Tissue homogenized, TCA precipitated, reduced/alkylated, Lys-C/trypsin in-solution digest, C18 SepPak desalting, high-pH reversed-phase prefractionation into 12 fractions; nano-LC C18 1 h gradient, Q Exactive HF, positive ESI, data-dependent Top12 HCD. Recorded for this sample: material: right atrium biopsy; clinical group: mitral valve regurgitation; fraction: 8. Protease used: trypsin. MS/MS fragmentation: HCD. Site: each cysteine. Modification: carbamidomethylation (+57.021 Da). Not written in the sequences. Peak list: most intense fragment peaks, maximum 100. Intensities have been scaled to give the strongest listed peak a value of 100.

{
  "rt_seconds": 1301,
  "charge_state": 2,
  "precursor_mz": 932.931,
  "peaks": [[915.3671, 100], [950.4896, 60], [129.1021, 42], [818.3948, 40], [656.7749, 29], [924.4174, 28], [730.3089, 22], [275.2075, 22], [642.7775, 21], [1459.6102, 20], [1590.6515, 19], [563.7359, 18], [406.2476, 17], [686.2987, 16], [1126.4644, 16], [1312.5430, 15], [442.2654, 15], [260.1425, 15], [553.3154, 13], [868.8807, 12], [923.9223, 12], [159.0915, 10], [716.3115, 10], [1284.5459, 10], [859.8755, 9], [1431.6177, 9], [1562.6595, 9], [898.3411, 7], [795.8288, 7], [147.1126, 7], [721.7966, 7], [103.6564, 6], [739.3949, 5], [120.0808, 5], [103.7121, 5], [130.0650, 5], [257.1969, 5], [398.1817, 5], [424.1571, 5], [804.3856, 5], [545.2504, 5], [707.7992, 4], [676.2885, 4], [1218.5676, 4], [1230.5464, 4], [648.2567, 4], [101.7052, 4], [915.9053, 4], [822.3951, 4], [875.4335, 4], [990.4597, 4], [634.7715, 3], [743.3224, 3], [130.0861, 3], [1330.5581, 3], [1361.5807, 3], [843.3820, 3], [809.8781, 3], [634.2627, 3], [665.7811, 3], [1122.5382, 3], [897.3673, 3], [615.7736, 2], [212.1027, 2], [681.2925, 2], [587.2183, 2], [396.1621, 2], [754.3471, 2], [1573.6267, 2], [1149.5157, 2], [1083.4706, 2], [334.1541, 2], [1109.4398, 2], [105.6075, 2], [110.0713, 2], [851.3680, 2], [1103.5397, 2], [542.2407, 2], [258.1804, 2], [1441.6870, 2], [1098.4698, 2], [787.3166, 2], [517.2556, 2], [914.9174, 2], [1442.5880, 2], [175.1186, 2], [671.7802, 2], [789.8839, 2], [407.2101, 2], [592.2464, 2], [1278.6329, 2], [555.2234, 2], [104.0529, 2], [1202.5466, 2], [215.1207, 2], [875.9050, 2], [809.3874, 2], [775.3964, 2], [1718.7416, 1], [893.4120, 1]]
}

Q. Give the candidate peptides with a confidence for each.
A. NDGHYRGDPNWFMKK [99%]

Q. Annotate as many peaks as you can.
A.
104.0529  M immonium
110.0713  H immonium
120.0808  F immonium
129.1021  y1-H2O
130.0861  y1-NH3
147.1126  y1
159.0915  W immonium
212.1027  internal PN
257.1969  y2-H2O
258.1804  y2-NH3
260.1425  internal MK
275.2075  y2
334.1541  internal WF
396.1621  a4
398.1817  internal PNW
406.2476  y3
407.2101  internal FMK
424.1571  b4
545.2504  internal PNWF
553.3154  y4
555.2234  b10-NH3++
563.7359  b10++
587.2183  b5
648.2567  b11-NH3++
656.7749  b11++
676.2885  internal PNWFM
721.7966  b12-NH3++
730.3089  b12++
739.3949  y5
743.3224  b6
787.3166  b13-NH3++
789.8839  y12++
795.8288  b13++
804.3856  internal PNWFMK
809.3874  y13-H2O++
809.8781  y13-NH3++
818.3948  y13++
851.3680  b14-NH3++
859.8755  b14++
875.9050  y14++
898.3411  b8-NH3
915.3671  b8
923.9223  p-H2O++
924.4174  p-NH3++
950.4896  y7
1098.4698  a10
1109.4398  b10-NH3
1122.5382  y9
1126.4644  b10
1278.6329  y10
1284.5459  a11
1312.5430  b11
1431.6177  a12
1442.5880  b12-NH3
1459.6102  b12
1562.6595  a13
1573.6267  b13-NH3
1590.6515  b13
1718.7416  b14

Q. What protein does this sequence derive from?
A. Transgelin (TAGLN, Q01995), residues 141 to 155.